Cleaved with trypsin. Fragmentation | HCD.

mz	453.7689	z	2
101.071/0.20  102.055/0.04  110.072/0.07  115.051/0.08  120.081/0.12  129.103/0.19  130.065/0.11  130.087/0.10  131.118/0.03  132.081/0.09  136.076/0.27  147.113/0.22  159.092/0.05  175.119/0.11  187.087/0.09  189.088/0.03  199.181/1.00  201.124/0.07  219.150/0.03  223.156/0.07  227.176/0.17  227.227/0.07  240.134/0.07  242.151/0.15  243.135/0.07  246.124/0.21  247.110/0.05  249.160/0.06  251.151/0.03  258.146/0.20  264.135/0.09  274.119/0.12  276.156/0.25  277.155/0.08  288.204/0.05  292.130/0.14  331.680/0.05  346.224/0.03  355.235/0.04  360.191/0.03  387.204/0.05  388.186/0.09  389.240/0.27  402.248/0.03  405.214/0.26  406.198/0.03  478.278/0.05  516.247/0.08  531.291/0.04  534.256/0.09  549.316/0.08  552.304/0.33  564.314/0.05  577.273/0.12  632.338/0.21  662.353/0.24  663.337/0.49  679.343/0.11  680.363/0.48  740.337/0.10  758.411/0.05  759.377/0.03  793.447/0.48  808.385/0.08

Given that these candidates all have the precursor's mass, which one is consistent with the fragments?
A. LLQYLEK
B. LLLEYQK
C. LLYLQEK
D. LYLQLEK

Candidate A, LLQYLEK. Matched b and y fragment ions: 8 for A, 4 for B, 5 for C and 5 for D.

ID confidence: near certain, 99%
Explained peaks: 147.113: y1 | 276.156: y2 | 389.240: y3 | 552.304: y4 | 680.363: y5 | 793.447: y6 | 227.176: b2 | 355.235: b3 | 129.103: y1-18 | 130.087: y1-17 | 258.146: y2-18 | 662.353: y5-18 | 663.337: y5-17 | 331.680: y5-18^2+ | 199.181: a2 | 242.151: int LQ | 243.135: int LE | 249.160: int YL-28 | 264.135: int QY-28 | 277.155: int YL | 292.130: int QY | 388.186: int YLE-18 | 405.214: int LQY | 406.198: int YLE | 534.256: int QYLE | 101.071: imm(Q) | 102.055: imm(E) | 136.076: imm(Y)